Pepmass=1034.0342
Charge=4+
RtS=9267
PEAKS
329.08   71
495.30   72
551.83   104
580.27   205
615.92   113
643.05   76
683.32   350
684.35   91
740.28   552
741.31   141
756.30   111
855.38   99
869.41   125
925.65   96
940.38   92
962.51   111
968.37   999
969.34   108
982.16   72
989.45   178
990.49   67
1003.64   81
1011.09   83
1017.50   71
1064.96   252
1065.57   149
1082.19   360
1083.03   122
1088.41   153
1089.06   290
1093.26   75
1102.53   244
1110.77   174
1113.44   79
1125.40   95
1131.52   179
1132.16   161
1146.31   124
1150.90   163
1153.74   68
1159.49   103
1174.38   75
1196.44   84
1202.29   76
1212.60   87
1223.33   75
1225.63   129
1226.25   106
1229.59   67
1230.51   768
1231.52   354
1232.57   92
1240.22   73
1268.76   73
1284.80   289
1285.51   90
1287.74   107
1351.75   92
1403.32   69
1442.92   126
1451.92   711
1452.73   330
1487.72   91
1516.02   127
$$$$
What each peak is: 329.08 y3 +GPR; 683.32 y7; 740.28 y8 +G; 869.41 y9 +E; 940.38 y10 +A; 1125.40 y20²⁺; 1153.74 y21²⁺ +G; 1268.76 y23²⁺ +TE; 1403.32 y26²⁺ +PTA; 1451.92 y27²⁺ +P; 968.37 y27³⁺; 1487.72 y28²⁺ +A; 1516.02 y29²⁺ +G; 1011.09 y29³⁺; 989.45 b7; 495.30 b7²⁺; 1102.53 b8 +I; 551.83 b8²⁺; 1159.49 b9 +G; 580.27 b9²⁺; 1230.51 b10 +A; 615.92 b10²⁺; 1284.80 b21²⁺; 1442.92 y27-H2O²⁺; 1212.60 b10-H2O; 982.16 b18-H2O²⁺; 1131.52 a9; 684.35 y7+i; 741.31 y8+i; 990.49 b7+i; 1231.52 b10+i
Shortlist: {"(tmt)-EEETEAAIGAPPTATEGPETK(tmt)PVLMALAEGPGAEGPR isolated at M+1": 0.40, "another sequence or form": 0.60}

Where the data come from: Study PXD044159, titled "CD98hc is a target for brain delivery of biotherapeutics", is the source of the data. The sample was taken from Homo sapiens. Cleavage enzyme: trypsin. Note that the data were acquired on Orbitrap Fusion with CID fragmentation. The fragment scans are low resolution (about ±0.5 m/z).